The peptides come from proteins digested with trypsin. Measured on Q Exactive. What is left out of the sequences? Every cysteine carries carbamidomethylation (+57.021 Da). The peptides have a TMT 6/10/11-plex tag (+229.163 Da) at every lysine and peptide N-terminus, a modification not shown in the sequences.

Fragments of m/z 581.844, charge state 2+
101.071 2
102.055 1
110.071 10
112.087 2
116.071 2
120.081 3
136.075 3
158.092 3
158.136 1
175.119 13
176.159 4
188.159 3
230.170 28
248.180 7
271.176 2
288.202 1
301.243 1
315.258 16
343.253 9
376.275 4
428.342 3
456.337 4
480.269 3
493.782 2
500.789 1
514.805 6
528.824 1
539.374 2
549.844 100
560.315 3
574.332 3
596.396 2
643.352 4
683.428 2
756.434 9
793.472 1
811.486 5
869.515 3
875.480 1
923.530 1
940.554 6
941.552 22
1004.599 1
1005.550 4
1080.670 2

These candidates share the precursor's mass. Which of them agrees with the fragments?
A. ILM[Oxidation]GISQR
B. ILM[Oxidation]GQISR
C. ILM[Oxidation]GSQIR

C, sequence ILM[Oxidation]GSQIR. Count the b and y ions that match: 4 for A, 4 for B and 6 for C.

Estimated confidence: 0.99
Ion assignments:
- 175.119: y1
- 288.202: y2
- 560.315: y5
- 343.253: b1
- 456.337: b2
- 875.480: b6
- 158.092: y1-NH3
- 271.176: y2-NH3
- 643.352: y6-CH4SO
- 756.434: y7-CH4SO
- 539.374: b3-CH4SO
- 596.396: b4-CH4SO
- 683.428: b5-CH4SO
- 811.486: b6-CH4SO
- 315.258: a1
- 428.342: a2
- 549.844: parent-CH4SO++
- 101.071: Imm-Q
- 112.087: Imm-R-NH3
- 230.170: intact tag